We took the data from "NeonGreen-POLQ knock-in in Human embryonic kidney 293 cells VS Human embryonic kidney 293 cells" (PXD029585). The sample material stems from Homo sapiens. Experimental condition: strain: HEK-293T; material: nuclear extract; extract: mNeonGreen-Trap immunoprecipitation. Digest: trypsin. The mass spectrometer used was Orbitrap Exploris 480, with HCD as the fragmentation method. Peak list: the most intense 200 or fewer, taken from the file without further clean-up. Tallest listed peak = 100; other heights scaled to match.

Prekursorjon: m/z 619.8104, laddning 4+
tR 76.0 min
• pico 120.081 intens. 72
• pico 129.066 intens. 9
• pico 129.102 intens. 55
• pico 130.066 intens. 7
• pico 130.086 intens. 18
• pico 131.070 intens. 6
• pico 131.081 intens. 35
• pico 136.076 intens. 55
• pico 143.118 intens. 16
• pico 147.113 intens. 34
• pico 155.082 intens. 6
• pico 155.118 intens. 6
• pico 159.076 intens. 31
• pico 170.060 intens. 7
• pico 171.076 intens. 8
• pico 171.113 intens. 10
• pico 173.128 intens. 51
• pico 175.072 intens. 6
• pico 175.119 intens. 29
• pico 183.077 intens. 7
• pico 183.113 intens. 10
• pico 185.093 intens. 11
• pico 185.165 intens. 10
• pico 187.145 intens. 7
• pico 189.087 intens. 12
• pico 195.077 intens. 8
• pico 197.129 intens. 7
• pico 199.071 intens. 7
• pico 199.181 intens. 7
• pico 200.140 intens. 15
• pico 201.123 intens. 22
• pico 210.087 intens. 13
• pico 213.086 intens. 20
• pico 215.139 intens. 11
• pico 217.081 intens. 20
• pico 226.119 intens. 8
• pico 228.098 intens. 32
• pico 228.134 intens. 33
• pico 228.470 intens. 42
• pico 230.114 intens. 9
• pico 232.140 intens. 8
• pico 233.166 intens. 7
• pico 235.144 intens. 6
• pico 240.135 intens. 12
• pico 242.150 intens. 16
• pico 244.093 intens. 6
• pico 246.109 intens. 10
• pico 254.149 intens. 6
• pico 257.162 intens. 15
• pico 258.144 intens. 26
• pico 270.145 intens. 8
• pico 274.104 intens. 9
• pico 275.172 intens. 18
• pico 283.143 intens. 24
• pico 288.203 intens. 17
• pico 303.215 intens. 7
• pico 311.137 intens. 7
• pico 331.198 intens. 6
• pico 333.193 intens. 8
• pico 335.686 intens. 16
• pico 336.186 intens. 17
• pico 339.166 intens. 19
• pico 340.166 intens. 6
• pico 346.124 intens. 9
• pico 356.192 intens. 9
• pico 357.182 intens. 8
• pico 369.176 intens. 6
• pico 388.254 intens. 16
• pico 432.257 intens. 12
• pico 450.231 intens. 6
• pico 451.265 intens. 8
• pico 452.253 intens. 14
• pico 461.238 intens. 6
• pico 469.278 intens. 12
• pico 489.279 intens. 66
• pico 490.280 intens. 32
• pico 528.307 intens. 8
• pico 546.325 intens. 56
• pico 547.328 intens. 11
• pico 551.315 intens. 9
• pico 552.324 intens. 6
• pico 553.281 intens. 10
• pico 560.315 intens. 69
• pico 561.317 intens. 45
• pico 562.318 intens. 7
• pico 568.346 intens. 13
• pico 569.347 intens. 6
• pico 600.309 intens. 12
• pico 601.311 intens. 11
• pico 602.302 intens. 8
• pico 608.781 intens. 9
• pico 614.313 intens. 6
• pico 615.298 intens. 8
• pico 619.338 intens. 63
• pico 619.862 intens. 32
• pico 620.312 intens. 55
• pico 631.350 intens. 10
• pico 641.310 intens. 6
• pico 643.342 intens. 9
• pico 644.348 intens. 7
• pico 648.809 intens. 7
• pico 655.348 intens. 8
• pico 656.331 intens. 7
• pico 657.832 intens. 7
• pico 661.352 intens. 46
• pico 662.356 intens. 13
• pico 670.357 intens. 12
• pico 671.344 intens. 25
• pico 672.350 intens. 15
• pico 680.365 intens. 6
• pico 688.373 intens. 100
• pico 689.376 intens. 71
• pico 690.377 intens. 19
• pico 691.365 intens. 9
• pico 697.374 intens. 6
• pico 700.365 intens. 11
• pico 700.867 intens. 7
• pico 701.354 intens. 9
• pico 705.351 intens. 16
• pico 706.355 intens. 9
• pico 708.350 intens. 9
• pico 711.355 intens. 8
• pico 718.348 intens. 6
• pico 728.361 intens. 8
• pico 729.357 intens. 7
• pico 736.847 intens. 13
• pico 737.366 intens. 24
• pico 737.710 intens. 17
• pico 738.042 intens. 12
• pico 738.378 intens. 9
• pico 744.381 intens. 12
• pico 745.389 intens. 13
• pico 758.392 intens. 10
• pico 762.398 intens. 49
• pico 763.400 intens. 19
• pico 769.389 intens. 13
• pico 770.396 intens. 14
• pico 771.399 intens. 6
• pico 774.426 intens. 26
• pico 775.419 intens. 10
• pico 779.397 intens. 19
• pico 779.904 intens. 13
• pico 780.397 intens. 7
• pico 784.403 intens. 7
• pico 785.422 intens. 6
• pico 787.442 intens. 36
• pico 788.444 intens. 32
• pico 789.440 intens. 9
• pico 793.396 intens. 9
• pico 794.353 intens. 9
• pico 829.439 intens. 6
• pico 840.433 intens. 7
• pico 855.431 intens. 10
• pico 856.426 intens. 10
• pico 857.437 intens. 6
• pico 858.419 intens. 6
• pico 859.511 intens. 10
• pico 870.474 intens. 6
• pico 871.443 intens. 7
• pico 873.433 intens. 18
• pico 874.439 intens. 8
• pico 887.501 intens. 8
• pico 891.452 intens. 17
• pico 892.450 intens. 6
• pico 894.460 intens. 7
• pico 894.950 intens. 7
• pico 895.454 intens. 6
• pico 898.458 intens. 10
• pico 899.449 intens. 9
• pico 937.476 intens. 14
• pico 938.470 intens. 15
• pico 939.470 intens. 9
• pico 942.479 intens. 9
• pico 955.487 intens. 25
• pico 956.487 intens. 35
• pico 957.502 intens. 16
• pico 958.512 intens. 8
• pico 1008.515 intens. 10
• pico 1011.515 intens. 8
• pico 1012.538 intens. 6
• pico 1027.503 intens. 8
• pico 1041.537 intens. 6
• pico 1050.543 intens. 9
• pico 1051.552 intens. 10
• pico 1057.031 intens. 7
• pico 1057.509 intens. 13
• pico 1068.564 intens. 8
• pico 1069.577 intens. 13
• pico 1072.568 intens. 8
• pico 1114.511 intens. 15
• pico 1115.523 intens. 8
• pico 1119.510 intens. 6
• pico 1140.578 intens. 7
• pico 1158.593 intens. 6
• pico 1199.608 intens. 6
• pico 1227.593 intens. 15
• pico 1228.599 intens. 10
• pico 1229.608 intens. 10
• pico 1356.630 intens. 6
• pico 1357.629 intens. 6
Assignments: 147.113: y1 +K; 275.172: y2 +Q; 388.254: y3 +L; 546.325: y5 +GT; 661.352: y6 +D; 762.398: y7 +T; 891.452: y8 +E; 744.381: y20+++; 159.076: b2 +AS; 246.109: b3 +S; 708.350: b13++; 736.847: b14++ +G; 793.396: b15++ +L; 129.102: y1-H2O; 130.086: y1-NH3; 257.162: y2-H2O; 258.144: y2-NH3; 643.342: y6-H2O; 873.433: y8-H2O; 942.479: y17-H2O++; 228.098: b3-H2O; 131.081: a2; 244.093: internal ADG; 274.104: internal TDG; 346.124: internal SEE; 120.081: F immonium; 547.328: y5 isotope; 644.348: y6-H2O isotope; 662.356: y6 isotope; 763.400: y7 isotope; 874.439: y8-H2O isotope; 892.450: y8 isotope
Candidate: ASSLSEELKHFADGLETDGTLQK - confident
PTMs: none
Elemental formula: C106H170N28O40
Monoisotopic mass: 2475.2129 Da
Precursor mass error: -0.2 ppm
Matched intensity: 23%
Protein: Kinetochore-associated protein DSN1 homolog (DSN1, Q9H410)
Location: 168-190
Order not fixed by the main ion series: A1-S2, L4-D13, G19-T20